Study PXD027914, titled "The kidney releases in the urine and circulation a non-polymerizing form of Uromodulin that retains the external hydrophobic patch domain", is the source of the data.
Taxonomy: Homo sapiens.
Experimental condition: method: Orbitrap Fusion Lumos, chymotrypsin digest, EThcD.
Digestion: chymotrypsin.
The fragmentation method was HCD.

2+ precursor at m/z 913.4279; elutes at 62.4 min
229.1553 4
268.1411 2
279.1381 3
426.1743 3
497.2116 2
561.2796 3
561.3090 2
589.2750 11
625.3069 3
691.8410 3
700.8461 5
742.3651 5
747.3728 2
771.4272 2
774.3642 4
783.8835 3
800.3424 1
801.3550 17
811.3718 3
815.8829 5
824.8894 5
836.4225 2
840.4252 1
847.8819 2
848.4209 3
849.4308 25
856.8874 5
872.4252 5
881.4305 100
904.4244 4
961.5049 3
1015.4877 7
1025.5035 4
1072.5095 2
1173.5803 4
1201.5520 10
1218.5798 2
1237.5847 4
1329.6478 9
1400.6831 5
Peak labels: 268.14 b(2), 279.14 y(2), 426.17 y(3), 497.21 y(4), 561.28 a(5), 561.31 y(5)-CH4SO, 589.28 b(5), 625.31 y(5), 691.84 b(13)-H2O++, 700.85 b(13)++, 747.37 y(7)-CH4SO, 774.36 b(14)++, 801.36 b(7), 811.37 y(7), 847.88 b(15)++, 848.42 y(8)-CH4SO, 881.43 parent-CH4SO++, 904.42 parent-H2O++, 961.50 y(9)-CH4SO, 1015.49 b(9), 1025.50 y(9), 1072.51 b(10), 1173.58 y(11)-CH4SO, 1201.55 b(11), 1237.58 y(11), 1329.65 b(12), 1400.68 b(13)
Shortlist: {"[-17.0265]-QRASYPDITGEKAM[+15.9949]M[+15.9949]L": "very high, 99%"}
Theoretical neutral mass: 1824.8386 Da
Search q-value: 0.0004
Protein's organism: Homo sapiens
Order taken from the database: Q1-R2, A3-Y5, P6-D7, I8-T9